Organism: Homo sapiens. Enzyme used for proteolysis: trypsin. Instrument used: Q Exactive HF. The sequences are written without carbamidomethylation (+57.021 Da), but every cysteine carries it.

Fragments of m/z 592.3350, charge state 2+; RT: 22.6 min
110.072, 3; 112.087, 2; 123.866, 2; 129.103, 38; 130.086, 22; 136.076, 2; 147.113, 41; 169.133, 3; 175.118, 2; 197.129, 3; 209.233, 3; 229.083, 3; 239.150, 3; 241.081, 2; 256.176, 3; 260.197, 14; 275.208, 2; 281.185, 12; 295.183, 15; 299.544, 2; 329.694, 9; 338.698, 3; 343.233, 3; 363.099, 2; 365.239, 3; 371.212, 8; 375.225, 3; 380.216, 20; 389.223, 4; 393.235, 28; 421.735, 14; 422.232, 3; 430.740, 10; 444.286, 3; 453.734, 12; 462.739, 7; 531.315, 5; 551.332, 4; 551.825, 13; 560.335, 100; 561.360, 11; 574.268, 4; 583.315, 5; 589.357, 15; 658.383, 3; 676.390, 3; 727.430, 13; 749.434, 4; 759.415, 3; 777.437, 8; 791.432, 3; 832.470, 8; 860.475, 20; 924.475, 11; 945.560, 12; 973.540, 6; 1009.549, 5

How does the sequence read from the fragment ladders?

The precursor at m/z 592.3350, charge 2+, has a neutral mass of 1182.655 Da.

Here is the y series, read from the C-terminus and starting from water plus a proton (19.018):
y1 147.113: +128.095 = K
y2 260.197: +113.084 = L/I
y? 791.432: +531.235 = a gap, not read here
Intact peptide (MH+) less the final y ion: 392.23 = a gap, not read here

b fragments, read from the N-terminus, starting with one proton (1.007):
b2 256.176: +255.169 = a gap that may be R + V (this step gives no order)
b3 393.235: +137.059 = H
b5 589.357: +196.122 = a gap that may be P + V (this step gives no order)
b6 676.390: +87.033 = S
b7 777.437: +101.047 = T
b8 924.475: +147.038 = M(+15.99)
From the final b ion to the full peptide (MH+, water subtracted): 241.18 = a gap that may be K + L/I (this step gives no order)

The steps fix (255.169 Da)H(196.122 Da)STM(ox)LK, where a mass stands for residues that they leave open. I and L are not distinguished.

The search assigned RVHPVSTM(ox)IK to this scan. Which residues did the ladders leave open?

RV weighs 255.170, for the gap of 255.169.
PV weighs 196.121, for the gap of 196.122.
Whole peptide: calculated 1182.654 Da, measured 1182.655.

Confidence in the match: 99%
Identified fragments:
  110.072 imm(H)
  112.087 imm(R-NH3)
  129.103 y_1-H2O
  130.086 y_1-NH3
  147.113 y_1
  169.133 int. PV-CO
  197.129 int. PV
  239.150 b_2-NH3
  256.176 b_2
  260.197 y_2
  295.183 b_5 2+
  329.694 b_6-H2O 2+
  338.698 b_6 2+
  343.233 y_3-CH4SO
  365.239 a_3
  375.225 b_3-H2O
  380.216 b_7-H2O 2+
  389.223 b_7 2+
  393.235 b_3
  453.734 b_8-H2O 2+
  462.739 b_8 2+
  531.315 y_5-CH4SO
  560.335 prec-CH4SO 2+
  561.360 a_5
  589.357 b_5
  658.383 b_6-H2O
  676.390 b_6
  727.430 y_7-CH4SO
  777.437 b_7
  791.432 y_7
  860.475 b_8-CH4SO
  924.475 b_8
  1009.549 y_9-H2O